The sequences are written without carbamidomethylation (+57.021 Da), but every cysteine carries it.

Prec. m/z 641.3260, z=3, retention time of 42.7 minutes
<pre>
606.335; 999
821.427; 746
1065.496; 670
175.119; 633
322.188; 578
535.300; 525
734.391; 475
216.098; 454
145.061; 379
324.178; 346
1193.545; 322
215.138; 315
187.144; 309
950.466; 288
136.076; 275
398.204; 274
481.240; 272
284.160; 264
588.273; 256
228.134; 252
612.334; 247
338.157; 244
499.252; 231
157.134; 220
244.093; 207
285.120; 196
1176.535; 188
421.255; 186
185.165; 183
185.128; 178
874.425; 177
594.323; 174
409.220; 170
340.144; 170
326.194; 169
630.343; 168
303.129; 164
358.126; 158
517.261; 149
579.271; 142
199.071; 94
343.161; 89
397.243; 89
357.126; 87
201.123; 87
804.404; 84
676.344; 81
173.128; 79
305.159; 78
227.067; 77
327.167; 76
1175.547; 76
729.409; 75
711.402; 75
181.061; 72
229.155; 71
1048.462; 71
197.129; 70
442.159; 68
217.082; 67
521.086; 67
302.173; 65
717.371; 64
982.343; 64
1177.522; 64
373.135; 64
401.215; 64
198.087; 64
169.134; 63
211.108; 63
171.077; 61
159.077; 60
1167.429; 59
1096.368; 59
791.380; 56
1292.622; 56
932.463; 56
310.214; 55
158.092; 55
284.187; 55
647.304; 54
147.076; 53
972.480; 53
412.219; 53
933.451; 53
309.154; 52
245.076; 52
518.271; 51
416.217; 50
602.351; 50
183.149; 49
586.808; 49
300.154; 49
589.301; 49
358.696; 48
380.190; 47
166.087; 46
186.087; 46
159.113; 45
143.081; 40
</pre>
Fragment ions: y1 = 175.12; y2 = 322.19; y3 = 421.26; y4 = 535.30; y5 = 606.34; y6 = 734.39; y7 = 821.43; y8 = 950.47; y9 = 1065.50; y10 = 1193.55; y11 = 1292.62; b2 = 145.06; b3 = 216.10; b4 = 303.13; b5 = 416.22; b6 = 517.26; b7 = 630.34; b8 = 729.41; y1-NH3 = 158.09; y2-NH3 = 305.16; y4-NH3 = 518.27; y6-NH3 = 717.37; y7-NH3 = 804.40; y8-H2O = 932.46; y8-NH3 = 933.45; y9-NH3 = 1048.46; y10-H2O = 1175.55; y10-NH3 = 1176.54; y10-H2O++ = 588.27; b3-H2O = 198.09; b4-H2O = 285.12; b5-H2O = 398.20; b6-H2O = 499.25; b7-H2O = 612.33; b8-H2O = 711.40; a7 = 602.35; int. AS = 159.08; int. SL-CO = 173.13; int. AN = 186.09; int. LT-CO = 187.14; int. LT-H2O = 197.13; int. ES-H2O = 199.07; int. SL = 201.12; int. LT = 215.14; int. ES = 217.08; int. DE-H2O = 227.07; int. VQ = 228.13; int. QD = 244.09; int. DE = 245.08; int. SLT-H2O = 284.16; int. SLT = 302.17; int. VQD = 343.16; int. QDE = 373.14
Best candidate: SGASLTLVQDESQANVFR
Reliability: 0.99
Also possible: n/a
Mods: none | Precursor error: +1.1 ppm | Intensity explained: 70% | Cleavages seen: 16 of 17 | Protein's organism: Myxococcus xanthus

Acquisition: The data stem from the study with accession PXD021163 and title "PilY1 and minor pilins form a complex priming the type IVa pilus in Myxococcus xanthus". Source organism: Myxococcus xanthus DK 1622. Recorded for this sample: strain: DK1622 derivative. The peptides come from proteins digested with trypsin. The mass spectrometer used for acquisition was Q Exactive.